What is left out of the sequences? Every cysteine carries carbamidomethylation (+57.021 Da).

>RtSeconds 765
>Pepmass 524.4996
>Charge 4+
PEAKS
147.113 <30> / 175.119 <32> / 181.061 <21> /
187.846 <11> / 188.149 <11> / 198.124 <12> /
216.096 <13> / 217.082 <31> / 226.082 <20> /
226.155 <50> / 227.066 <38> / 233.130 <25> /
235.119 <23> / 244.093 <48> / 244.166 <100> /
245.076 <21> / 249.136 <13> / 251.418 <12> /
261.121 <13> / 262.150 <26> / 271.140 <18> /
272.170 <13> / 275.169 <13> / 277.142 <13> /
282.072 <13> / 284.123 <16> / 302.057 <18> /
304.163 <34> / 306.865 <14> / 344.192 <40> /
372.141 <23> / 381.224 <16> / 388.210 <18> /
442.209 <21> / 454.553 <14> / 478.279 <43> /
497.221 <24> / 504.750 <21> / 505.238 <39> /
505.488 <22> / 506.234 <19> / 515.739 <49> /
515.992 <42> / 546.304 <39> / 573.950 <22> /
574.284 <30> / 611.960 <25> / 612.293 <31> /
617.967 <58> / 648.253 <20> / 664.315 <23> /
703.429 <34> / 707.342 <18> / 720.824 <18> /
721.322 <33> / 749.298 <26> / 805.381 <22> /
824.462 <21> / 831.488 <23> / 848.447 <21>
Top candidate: DQDQQHDHPYGAPKPHPK (high, 90%)
Mods: none | Error: +1.2 ppm | Matched intensity: 33% | Protein match: Huntingtin-associated protein 1 (Hap1, O35668) | Position in protein: 240-257 | Species: Mus musculus | Precursor neutral mass: 2093.969 Da | Residues whose order the peaks leave open: D1-Q2, D3-H8, P9-Y10, G11-A12, P13-K14
Peak annotations: y1 (147.113), y2 (244.166), y3 (381.224), y4 (478.279), y6 (703.429), y8 (831.488), y10^2+ (546.304), y16^3+ (617.967), b2 (244.093), y2-H2O (226.155), b2-H2O (226.082), b2-NH3 (227.066), a2 (216.096)

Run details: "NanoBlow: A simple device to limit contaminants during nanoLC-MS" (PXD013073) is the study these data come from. The biological material was derived from Mus musculus. Whole mouse brain lysed in SDC, reduced/alkylated, trypsin digested, HLB-SPE cleanup; Easy-nLC 1000 with 7 cm C18-AQ column, 12 or 120 min gradients, Q Exactive positive mode, top-15 DDA HCD. Proteins were cut into peptides with trypsin. Instrument: Q Exactive, HCD.